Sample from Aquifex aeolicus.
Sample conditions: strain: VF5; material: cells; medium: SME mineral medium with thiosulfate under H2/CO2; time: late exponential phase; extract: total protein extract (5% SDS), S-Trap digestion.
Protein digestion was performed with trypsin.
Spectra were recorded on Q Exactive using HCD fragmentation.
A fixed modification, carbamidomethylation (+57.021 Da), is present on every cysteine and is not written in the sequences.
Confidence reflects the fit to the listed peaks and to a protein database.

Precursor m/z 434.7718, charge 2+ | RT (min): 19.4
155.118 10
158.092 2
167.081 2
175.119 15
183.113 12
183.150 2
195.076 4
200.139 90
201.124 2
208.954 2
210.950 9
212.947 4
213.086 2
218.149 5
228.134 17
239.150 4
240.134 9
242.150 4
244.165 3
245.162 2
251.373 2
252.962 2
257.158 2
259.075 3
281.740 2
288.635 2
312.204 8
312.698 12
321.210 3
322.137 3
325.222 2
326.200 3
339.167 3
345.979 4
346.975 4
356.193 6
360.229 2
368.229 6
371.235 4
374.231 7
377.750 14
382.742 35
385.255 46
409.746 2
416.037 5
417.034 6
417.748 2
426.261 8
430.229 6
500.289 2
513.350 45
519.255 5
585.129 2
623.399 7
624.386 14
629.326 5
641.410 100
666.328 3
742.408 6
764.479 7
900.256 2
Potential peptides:
- NIQKPLR, 99%
Chemical formula: C38H69N13O10; Cleavages seen: 5 of 6; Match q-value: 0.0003; Protein match: Uncharacterized protein (aq_378, O66700); Species: Aquifex aeolicus; Neutral mass: 867.529 Da
Assignments:
ion	m/z
y1-17	158.092
y1	175.119
a2	200.139
b2	228.134
internal-IQ	242.150
internal-QK	257.158
y5-17^2	312.698
y5^2	321.210
b3-17	339.167
b3	356.193
y3-17	368.229
y6^2	377.750
y3	385.255
prec-17^2	426.261
y4	513.350
y5-17	624.386
y5	641.410